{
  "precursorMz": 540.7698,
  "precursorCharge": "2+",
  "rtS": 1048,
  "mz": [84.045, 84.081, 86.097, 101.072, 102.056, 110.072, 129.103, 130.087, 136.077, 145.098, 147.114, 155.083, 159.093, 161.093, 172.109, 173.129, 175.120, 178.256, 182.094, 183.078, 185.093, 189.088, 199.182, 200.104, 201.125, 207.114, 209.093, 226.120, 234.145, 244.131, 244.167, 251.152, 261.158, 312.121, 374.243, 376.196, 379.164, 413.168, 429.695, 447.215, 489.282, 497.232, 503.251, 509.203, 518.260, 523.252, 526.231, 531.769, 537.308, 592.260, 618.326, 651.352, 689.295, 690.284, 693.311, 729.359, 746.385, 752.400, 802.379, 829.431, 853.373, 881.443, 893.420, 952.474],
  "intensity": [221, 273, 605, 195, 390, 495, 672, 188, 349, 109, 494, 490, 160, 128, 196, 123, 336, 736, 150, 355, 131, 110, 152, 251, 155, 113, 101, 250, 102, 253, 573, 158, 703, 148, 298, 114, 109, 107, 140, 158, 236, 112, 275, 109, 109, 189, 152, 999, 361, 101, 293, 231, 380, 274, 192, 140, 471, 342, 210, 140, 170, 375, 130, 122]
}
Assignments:
147.114	y1
261.158	y2
374.243	y3
537.308	y4
651.352	y5
752.400	y6
881.443	y7
952.474	y8
200.104	b2
129.103	y1-H2O
130.087	y1-NH3
244.131	y2-NH3
182.094	b2-H2O
183.078	b2-NH3
312.121	b3-NH3
413.168	b4-NH3
526.231	b5-H2O
689.295	b6-H2O
690.284	b6-NH3
802.379	b7-H2O
101.072	a1
172.109	a2
531.769	precursor-H2O++
379.164	internal-TNY
84.045	Imm-E-H2O
84.081	Imm-K-NH3
86.097	Imm-L/I
102.056	Imm-E
136.077	Imm-Y
Shortlist:
#1 QAETNYLNK, probability 0.99
Modifications: none
Chemical formula: C46H73N13O17
Theoretical neutral mass: 1079.5247 Da
Precursor error: +0.3 ppm
Backbone bonds with an ion: 8 of 8
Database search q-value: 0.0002
From protein: Band 4.1-like protein 5 (EPB41L5, Q9HCM4)
Protein positions: 215-223
Organism: Homo sapiens

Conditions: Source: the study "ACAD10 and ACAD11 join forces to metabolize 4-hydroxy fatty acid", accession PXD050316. Source species: Homo sapiens. Conditions of this sample: material: cell lysate affinity pull-down; extract: anti-HA pull-down. The protease here was trypsin. These are HCD spectra acquired on Orbitrap Fusion Lumos.